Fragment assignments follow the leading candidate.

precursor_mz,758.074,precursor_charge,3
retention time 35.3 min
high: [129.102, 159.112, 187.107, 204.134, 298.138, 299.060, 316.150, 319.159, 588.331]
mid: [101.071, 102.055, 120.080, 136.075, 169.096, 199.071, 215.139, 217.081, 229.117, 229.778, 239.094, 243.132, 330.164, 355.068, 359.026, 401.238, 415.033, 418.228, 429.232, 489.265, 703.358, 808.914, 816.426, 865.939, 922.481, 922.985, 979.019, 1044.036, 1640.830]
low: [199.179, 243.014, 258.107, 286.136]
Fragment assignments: y2 +GK 204.13; y3 +N[Deamidated] 319.16; y4 +V 418.23; y5 +A 489.27; y6 +V 588.33; y7 +D 703.36; y8 +I 816.43; y15 2+ 808.91; y16 2+ +N 865.94; y17 2+ +I 922.48; y18 2+ +I 979.02; b2 +VS 187.11; b3 +E 316.15; b4 +I 429.23; y1-H2O 129.10; b2-H2O 169.10; b3-H2O 298.14; a2 159.11; a4 401.24; int. SE-H2O 199.07; int. EI-CO 215.14; int. SE 217.08; int. EV 229.12; int. EI 243.13; int. DVA 286.14; int. SEI 330.16; imm E 102.06
Peptide matches:
  VSEIINSESRLEVIDVAVN[Deamidated]GK, probability 99%
PTMs: deamidation on N19 | Monoisotopic mass: 2271.1958 Da | Bonds covered: 12 of 20 | Protein: Protein-glutamate methylesterase/protein-glutamine glutaminase 1 (cheB1, Q9KQD8) | Location: 18-38 | Organism: Vibrio cholerae | Measured neutral mass: 2271.200 Da | Order not fixed by the main ion series: V1-S2, S7-V13, G20-K21

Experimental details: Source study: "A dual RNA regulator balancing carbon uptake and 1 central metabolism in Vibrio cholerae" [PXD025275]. Species of origin: Vibrio cholerae O1 biovar El Tor str. N16961. Conditions of this sample: material: cell lysate immunoprecipitate; genotype: wild type with SPA-tagged vcdP over-expression plasmid; treatment: anti-FLAG pull-down; medium: LB; time: mid-log phase. Proteins were cut into peptides with trypsin. Fragment spectra were generated by HCD and measured on Q Exactive Plus.